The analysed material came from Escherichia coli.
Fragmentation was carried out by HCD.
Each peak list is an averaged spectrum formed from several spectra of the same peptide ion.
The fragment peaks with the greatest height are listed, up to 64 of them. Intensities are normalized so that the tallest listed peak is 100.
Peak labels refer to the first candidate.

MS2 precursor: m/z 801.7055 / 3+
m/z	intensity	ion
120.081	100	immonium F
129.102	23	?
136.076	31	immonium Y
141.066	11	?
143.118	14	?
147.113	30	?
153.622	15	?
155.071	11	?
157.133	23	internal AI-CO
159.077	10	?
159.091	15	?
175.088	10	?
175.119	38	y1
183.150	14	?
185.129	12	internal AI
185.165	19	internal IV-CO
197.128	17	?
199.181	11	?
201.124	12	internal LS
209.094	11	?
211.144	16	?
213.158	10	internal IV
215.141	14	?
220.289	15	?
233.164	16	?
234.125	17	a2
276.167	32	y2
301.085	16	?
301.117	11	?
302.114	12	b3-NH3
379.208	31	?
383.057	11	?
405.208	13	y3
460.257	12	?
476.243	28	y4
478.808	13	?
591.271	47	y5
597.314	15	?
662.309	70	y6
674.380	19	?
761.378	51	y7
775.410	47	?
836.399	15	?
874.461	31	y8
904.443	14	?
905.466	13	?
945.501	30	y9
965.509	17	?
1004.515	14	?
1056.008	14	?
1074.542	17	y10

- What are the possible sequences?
  NFGYEEM[Oxidation]LSELEAIVADAETR - 0.99

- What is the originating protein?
  Uncharacterized protein YhaL (yhaL, P42625), residues 26 to 46.

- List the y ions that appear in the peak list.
  y1, y2, y3, y4, y5, y6, y7, y8, y9 and y10.